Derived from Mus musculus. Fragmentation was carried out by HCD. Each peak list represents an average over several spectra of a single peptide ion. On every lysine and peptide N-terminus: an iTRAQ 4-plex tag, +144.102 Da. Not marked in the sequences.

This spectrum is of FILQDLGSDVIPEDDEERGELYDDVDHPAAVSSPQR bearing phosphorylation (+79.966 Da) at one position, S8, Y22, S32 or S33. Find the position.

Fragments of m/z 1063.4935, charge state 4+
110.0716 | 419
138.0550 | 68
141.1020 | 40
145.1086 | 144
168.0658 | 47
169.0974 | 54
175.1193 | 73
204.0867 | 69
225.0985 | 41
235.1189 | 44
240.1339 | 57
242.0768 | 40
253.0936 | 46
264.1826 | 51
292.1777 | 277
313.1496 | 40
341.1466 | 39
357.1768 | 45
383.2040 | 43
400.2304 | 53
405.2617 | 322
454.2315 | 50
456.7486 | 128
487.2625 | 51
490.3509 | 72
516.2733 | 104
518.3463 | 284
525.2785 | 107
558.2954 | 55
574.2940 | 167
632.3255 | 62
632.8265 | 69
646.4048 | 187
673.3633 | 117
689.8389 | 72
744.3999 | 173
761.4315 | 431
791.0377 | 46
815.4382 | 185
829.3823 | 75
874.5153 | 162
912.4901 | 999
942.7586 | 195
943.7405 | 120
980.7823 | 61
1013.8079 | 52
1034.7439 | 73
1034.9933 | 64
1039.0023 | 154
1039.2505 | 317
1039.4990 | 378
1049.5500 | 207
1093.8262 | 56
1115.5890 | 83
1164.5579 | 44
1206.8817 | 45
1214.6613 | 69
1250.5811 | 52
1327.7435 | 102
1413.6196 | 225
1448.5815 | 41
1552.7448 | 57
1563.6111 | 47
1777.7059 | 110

ion(s): y25^3 at 942.7586 and y25^2 at 1413.6196 | fits: S8 | does not fit: Y22. Checked against y9 at 912.4901, y10 at 1049.5500 and y25^2 at 1413.6196: S8 fits, no fit for S32. Ion evidence (y9 at 912.4901, y10 at 1049.5500 and y25^2 at 1413.6196) fits S8, not S33. The modification is assigned to S8: FILQDLGS[Phospho]DVIPEDDEERGELYDDVDHPAAVSSPQR.

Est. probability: 99%
Peaks accounted for:
imm H	110.0716
internal-PA-CO	141.1020
whole tag	145.1086
internal-PA	169.0974
y1	175.1193
internal-DH-CO	225.0985
internal-HP	235.1189
internal-PAA	240.1339
internal-DH	253.0936
a1	264.1826
b1	292.1777
internal-SPQ	313.1496
internal-LQD	357.1768
y3-NH3	383.2040
y3	400.2304
b2	405.2617
y9^2	456.7486
y4	487.2625
a3	490.3509
y10-H2O^2	516.2733
b3	518.3463
y10^2	525.2785
y5	574.2940
y12^2	632.3255
y12^2+i	632.8265
b4	646.4048
y6	673.3633
y13^2	689.8389
y7	744.3999
b5	761.4315
y8	815.4382
b6	874.5153
y9	912.4901
y25^3	942.7586
precursor-H3PO4^4	1039.0023
precursor-H3PO4^4+i	1039.2505
precursor-H3PO4^4+2i	1039.4990
y10	1049.5500
b9-H3PO4	1115.5890
b10-H3PO4	1214.6613
b11-H3PO4	1327.7435
y25^2	1413.6196